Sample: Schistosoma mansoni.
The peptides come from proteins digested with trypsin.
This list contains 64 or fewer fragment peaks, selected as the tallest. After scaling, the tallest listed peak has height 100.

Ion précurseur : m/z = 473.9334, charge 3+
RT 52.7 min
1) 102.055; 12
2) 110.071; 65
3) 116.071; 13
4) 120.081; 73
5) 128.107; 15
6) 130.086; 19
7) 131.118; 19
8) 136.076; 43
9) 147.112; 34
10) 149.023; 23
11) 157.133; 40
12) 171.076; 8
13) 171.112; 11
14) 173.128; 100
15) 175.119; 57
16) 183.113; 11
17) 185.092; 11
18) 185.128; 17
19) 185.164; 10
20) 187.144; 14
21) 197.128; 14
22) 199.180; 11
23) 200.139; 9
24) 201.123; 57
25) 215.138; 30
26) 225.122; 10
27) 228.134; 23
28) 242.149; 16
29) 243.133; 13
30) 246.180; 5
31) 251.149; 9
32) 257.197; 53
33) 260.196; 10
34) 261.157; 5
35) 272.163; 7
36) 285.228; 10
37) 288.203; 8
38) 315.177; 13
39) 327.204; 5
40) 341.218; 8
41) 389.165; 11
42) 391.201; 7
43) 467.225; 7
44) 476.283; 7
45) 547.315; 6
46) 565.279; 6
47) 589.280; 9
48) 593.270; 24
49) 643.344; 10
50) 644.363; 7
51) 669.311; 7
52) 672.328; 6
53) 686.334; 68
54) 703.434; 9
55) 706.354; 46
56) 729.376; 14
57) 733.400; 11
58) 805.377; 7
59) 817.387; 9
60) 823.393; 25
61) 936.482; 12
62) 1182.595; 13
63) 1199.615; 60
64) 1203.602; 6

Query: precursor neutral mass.
(m/z − 1.00728) × 3 = 1418.778 Da.

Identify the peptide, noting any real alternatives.
- VTVAILHPNYHR [99%]

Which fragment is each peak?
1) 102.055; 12 ?
2) 110.071; 65 Imm-H
3) 116.071; 13 ?
4) 120.081; 73 ?
5) 128.107; 15 ?
6) 130.086; 19 ?
7) 131.118; 19 ?
8) 136.076; 43 Imm-Y
9) 147.112; 34 ?
10) 149.023; 23 ?
11) 157.133; 40 ?
12) 171.076; 8 ?
13) 171.112; 11 ?
14) 173.128; 100 a(2)
15) 175.119; 57 y(1)
16) 183.113; 11 b(2)-18
17) 185.092; 11 ?
18) 185.128; 17 ?
19) 185.164; 10 ?
20) 187.144; 14 ?
21) 197.128; 14 ?
22) 199.180; 11 ?
23) 200.139; 9 ?
24) 201.123; 57 b(2)
25) 215.138; 30 ?
26) 225.122; 10 ?
27) 228.134; 23 ?
28) 242.149; 16 ?
29) 243.133; 13 ?
30) 246.180; 5 ?
31) 251.149; 9 ?
32) 257.197; 53 ?
33) 260.196; 10 ?
34) 261.157; 5 ?
35) 272.163; 7 ?
36) 285.228; 10 ?
37) 288.203; 8 ?
38) 315.177; 13 ?
39) 327.204; 5 ?
40) 341.218; 8 ?
41) 389.165; 11 ?
42) 391.201; 7 ?
43) 467.225; 7 ?
44) 476.283; 7 ?
45) 547.315; 6 ?
46) 565.279; 6 ?
47) 589.280; 9 y(4)
48) 593.270; 24 ?
49) 643.344; 10 ?
50) 644.363; 7 ?
51) 669.311; 7 y(5)-17
52) 672.328; 6 ?
53) 686.334; 68 y(5)
54) 703.434; 9 ?
55) 706.354; 46 ?
56) 729.376; 14 ?
57) 733.400; 11 ?
58) 805.377; 7 ?
59) 817.387; 9 ?
60) 823.393; 25 y(6)
61) 936.482; 12 y(7)
62) 1182.595; 13 ?
63) 1199.615; 60 ?
64) 1203.602; 6 ?

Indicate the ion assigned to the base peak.
That's a(2) at m/z 173.128, in other words the first 2 residues (VT), charge 1+, minus CO.